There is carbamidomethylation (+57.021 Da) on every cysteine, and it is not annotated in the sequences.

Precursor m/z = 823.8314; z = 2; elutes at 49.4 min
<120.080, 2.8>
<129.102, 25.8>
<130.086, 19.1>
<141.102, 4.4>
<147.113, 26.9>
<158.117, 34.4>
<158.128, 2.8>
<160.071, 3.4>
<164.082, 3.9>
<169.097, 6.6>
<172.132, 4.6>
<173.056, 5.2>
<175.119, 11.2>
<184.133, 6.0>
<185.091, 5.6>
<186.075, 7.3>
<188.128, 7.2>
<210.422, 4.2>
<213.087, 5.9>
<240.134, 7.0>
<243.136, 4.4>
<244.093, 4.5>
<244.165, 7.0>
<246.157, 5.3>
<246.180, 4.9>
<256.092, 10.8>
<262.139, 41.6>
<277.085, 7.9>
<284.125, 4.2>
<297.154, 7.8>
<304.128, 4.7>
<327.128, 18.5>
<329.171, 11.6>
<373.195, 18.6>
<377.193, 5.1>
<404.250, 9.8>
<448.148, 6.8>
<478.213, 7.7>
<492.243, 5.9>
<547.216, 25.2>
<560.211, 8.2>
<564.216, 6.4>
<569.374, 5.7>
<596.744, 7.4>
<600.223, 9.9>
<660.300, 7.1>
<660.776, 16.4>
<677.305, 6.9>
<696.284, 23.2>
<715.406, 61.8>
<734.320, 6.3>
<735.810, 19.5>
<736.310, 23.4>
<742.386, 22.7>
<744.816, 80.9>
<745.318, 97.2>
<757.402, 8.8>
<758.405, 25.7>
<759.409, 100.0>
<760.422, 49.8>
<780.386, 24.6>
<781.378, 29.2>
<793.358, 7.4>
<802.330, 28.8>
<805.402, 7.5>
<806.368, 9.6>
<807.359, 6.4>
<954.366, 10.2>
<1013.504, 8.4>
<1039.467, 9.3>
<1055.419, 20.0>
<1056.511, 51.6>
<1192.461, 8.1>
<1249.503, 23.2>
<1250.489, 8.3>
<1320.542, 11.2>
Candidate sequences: {"(+43.01)-DPAAGHTEESMTDDK": "99%"}
Molecular formula: C64H99N19O30S
Observed mass: 1645.648 Da
Order taken from the database: S10-M11, T12-D13
Fragment matches: y14^2 13C at 745.318, y14^2 at 744.816, y2 at 262.139, y1 at 147.113, y1-H2O at 129.102, y14-NH3^2 at 736.310, y6 at 696.284, y11 at 1249.503, y9 at 1055.419, y14-H2O^2 at 735.810, y1-NH3 at 130.086, b3 at 327.128, y12^2 at 660.776, y12 at 1320.542, b2 at 256.092, y8 at 954.366, y10 at 1192.461, internal PAAG at 297.154, y4 at 478.213, y10^2 at 596.744, internal PAA at 240.134

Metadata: In terms of species, the sample is from Homo sapiens. Recorded for this sample: run type: fraction series; strain: HEK293; material: cells; dose: 250 µg peptide; fraction: 01. Proteolysis was carried out with trypsin. Precursors were fragmented using HCD.